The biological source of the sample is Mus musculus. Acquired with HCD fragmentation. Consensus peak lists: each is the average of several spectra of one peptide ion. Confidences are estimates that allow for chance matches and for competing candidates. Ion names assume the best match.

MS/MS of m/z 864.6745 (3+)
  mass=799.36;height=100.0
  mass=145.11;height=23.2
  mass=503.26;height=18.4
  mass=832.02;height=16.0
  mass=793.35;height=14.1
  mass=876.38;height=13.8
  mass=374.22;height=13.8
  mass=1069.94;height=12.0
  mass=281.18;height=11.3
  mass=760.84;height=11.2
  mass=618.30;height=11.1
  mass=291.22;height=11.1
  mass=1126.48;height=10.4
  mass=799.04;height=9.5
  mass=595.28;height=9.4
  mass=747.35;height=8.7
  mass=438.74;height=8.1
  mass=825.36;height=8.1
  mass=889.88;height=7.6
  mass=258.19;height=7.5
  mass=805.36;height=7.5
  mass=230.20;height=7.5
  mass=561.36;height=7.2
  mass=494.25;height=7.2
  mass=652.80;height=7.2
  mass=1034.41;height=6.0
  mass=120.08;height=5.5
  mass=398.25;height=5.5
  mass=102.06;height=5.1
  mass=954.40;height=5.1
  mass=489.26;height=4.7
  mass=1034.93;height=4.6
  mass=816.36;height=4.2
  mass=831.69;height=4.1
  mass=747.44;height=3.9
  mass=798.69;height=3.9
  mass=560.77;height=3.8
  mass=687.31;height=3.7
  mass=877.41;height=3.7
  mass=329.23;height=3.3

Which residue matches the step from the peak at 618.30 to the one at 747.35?
The gap amounts to 129.05; the matching residue is glutamate (E) at residue mass 129.04.

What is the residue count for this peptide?
Number of residues: 19.

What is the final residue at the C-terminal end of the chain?
Lysine (K).

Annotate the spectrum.
E immonium 102.06
F immonium 120.08
intact tag 145.11
a1 230.20
b1 258.19
y4²⁺ 281.18
y1 291.22
b2 329.23
y6²⁺ 374.22
y7²⁺ 438.74
b3 489.26
y8-H2O²⁺ 494.25
y8²⁺ 503.26
y9²⁺ 560.77
y4 561.36
y10-H3PO4²⁺ 595.28
b4 618.30
y11-H3PO4²⁺ 652.80
b5 747.35
prec-H3PO4³⁺ 832.02

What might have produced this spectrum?
[iTRAQ4plex]-IAC[Carbamidomethyl]EEEFS[Phospho]DS[Phospho]DEEGEGGRK[iTRAQ4plex]
Estimated confidence: very high, 99%
Alternatives: none found

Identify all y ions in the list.
y1, y4, y6, y7, y8 and y9.

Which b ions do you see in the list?
b1, b2, b3, b4 and b5.